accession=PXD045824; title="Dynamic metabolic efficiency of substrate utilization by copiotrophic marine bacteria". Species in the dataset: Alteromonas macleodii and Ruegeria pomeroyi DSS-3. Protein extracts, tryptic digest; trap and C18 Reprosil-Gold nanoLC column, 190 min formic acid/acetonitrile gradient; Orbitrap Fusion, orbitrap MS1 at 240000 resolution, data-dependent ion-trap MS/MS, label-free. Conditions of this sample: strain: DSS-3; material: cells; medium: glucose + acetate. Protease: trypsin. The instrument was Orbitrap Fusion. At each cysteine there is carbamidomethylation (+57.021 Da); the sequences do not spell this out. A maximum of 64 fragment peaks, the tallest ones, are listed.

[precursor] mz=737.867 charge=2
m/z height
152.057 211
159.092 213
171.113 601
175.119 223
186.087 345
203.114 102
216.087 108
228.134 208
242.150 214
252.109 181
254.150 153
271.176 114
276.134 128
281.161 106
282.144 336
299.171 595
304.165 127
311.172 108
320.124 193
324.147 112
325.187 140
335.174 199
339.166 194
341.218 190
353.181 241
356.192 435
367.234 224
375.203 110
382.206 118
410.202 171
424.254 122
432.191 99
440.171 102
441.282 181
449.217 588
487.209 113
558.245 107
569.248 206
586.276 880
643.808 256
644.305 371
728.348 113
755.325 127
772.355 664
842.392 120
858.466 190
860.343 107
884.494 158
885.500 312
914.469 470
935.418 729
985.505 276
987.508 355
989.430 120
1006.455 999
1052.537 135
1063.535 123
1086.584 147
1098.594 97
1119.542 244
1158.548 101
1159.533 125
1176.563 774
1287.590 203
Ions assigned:
335.174 → y3
449.217 → y4
586.276 → y5
772.355 → y6
935.418 → y7
1006.455 → y8
1119.542 → y9
1176.563 → y10
171.113 → b2
299.171 → b3
356.192 → b4
432.191 → y4-NH3
569.248 → y5-NH3
755.325 → y6-NH3
989.430 → y8-NH3
1159.533 → y10-NH3
1287.590 → y11-NH3
644.305 → y11-NH3++
281.161 → b3-H2O
282.144 → b3-NH3
339.166 → b4-NH3
271.176 → a3
186.087 → int QG
242.150 → int LQ
252.109 → int HN
324.147 → int WH
440.171 → int HNGM
487.209 → int YWH
558.245 → int AYWH
159.092 → immonium W
Proposed peptides:
#1 GLQGLAYWHNGMK (confidence 0.99)
Modifications: none | Chemical formula: C67H99N19O17S | Intensity explained: 63% | Backbone bonds with an ion: 9 of 12 | Species: Ruegeria pomeroyi | Order not shown by the fragments: G1-L2, G11-K13